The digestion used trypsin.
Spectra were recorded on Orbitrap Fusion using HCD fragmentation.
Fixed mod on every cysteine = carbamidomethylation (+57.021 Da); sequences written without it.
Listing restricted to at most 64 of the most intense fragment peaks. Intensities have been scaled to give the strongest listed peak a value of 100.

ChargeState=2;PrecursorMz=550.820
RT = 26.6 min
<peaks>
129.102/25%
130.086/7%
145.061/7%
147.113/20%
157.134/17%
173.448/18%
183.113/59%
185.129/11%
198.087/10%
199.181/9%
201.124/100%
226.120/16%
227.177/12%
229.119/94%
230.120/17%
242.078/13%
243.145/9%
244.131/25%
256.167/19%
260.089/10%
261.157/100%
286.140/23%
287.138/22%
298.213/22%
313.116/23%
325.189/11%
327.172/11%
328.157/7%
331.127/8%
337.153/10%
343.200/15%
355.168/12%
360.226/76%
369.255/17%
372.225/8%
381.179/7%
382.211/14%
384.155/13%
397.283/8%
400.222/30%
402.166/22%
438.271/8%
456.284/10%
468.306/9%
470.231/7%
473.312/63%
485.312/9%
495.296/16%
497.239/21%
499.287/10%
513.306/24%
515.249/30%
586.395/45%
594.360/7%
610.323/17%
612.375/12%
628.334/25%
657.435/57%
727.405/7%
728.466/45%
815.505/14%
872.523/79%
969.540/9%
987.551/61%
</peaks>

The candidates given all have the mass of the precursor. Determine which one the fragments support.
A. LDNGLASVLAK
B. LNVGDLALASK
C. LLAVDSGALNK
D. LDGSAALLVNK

The peptide is LDGSAALLVNK (D).

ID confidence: 99%
Annotation: y1 at 147.113, y2 at 261.157, y3 at 360.226, y4 at 473.312, y5 at 586.395, y6 at 657.435, y7 at 728.466, y8 at 815.505, y9 at 872.523, y10 at 987.551, b2 at 229.119, b3 at 286.140, b6 at 515.249, b7 at 628.334, y1-H2O at 129.102, y1-NH3 at 130.086, y2-H2O at 243.145, y2-NH3 at 244.131, y3-NH3 at 343.200, y4-NH3 at 456.284, y10-H2O at 969.540, b4-H2O at 355.168, b6-H2O at 497.239, b7-H2O at 610.323, a2 at 201.124, internal GS at 145.061, internal AL-CO at 157.134, internal AL at 185.129, internal LL-CO at 199.181, internal LL at 227.177, internal DGS-H2O at 242.078, internal AAL at 256.167, internal DGS at 260.089, internal GSAA at 287.138, internal ALL at 298.213, internal DGSA at 331.127, internal ALLV at 397.283